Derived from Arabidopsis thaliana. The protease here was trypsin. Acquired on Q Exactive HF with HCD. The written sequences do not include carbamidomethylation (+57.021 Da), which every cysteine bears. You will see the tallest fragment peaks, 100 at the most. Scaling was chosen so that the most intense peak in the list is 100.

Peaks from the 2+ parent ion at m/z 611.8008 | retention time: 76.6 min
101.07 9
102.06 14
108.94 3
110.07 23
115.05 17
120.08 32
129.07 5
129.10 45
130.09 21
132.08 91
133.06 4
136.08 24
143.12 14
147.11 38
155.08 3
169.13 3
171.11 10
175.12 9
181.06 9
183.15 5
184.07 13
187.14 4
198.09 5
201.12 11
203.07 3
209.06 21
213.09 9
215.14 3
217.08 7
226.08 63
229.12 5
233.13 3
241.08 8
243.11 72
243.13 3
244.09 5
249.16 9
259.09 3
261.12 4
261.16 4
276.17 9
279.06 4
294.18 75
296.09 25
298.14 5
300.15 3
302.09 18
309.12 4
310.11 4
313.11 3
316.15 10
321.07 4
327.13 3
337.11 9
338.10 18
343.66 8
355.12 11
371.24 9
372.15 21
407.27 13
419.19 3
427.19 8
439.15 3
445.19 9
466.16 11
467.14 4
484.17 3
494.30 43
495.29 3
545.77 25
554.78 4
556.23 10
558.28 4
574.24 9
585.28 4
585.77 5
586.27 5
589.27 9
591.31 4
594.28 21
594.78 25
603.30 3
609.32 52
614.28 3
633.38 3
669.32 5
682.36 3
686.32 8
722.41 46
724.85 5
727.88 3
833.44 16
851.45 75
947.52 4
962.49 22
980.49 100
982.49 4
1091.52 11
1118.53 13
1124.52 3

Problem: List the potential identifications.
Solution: NQEELDSIFK (prob. 99%)

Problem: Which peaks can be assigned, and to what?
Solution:
980.49 → y8
294.18 → y2
851.45 → y7
243.11 → b2
226.08 → b2-NH3
609.32 → y5
722.41 → y6
129.10 → y1-H2O
494.30 → y4
147.11 → y1
120.08 → immonium F
545.77 → y9-H2O++
962.49 → y8-H2O
130.09 → y1-NH3
372.15 → b3
833.44 → y7-H2O
102.06 → immonium E
407.27 → y3
201.12 → internal-SI
355.12 → b3-NH3
1091.52 → y9-NH3
316.15 → internal-LDS
101.07 → immonium Q
276.17 → y2-H2O
445.19 → internal-ELDS
241.08 → internal-EE-H2O
298.14 → internal-LDS-H2O
229.12 → internal-LD
554.78 → y9++
591.31 → y5-H2O
243.13 → internal-EL
215.14 → internal-EL-CO
484.17 → b4-NH3
259.09 → internal-EE
614.28 → b5
203.07 → internal-DS

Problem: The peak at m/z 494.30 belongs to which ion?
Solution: The peak at m/z 494.30 is assigned to y4, which represents the last 4 residues (SIFK), charge 1+.

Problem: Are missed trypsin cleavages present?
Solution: Zero missed sites.

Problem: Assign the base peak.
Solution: Ion y8 is the peak at m/z 980.49: the last 8 residues (EELDSIFK), charge 1+.

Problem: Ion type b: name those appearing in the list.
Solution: b2, b3 and b5.